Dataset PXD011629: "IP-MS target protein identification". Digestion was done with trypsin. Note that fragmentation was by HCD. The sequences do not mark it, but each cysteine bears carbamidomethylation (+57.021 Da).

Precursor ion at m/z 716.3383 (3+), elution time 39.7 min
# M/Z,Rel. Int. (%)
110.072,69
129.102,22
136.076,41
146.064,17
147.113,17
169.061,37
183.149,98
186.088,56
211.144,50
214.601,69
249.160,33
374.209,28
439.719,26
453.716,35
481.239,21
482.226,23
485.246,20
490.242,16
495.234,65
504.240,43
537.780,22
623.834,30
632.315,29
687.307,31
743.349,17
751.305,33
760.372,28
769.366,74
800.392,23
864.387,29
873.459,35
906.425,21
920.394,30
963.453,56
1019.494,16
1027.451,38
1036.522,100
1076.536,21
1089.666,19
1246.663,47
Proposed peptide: [+42.0106]-MDIRPNHTIYINNM[+15.9949]NDK
Confidence: 0.90
Modifications: acetylation on the N-terminus and oxidation on M14
Molecular formula: C90H143N27O30S2
Calculated monoisotopic mass: 2145.9936 Da
Error: -0.2 ppm
Bonds covered: 7 of 16
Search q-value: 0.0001
Source protein: U2 small nuclear ribonucleoprotein B'' (SNRPB2, P08579)
Organism: Homo sapiens
Observed mass: 2145.993 Da
Residues the ladder does not order: M1-N6, N12-D16
Matched peaks: 147.113 is y1, 751.305 is y6, 864.387 is y7, 1027.451 is y8, 769.366 is b6, 906.425 is b7, 453.716 is b7²⁺, 504.240 is b8²⁺, 129.102 is y1-H2O, 687.307 is y6-CH4SO, 800.392 is y7-CH4SO, 963.453 is y8-CH4SO, 1076.536 is y9-CH4SO, 495.234 is b8-H2O²⁺, 146.064 is a1, 110.072 is imm H, 136.076 is imm Y